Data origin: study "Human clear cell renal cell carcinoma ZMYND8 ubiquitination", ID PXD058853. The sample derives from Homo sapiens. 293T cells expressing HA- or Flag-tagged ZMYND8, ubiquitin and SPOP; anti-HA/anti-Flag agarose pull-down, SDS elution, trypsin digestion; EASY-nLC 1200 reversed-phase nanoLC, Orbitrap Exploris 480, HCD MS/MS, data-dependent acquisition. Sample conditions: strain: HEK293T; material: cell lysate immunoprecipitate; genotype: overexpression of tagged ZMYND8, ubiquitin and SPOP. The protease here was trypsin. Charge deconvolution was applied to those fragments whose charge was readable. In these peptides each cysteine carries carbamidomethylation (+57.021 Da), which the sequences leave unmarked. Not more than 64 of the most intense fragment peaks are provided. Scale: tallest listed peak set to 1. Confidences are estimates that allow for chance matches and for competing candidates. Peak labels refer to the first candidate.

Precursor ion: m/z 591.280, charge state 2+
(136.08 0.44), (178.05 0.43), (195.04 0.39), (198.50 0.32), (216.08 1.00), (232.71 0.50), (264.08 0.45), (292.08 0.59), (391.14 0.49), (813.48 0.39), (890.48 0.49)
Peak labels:
292.08,b2
890.48,y7
391.14,b3
264.08,a2
ID: CMVLVDMWK (long shot)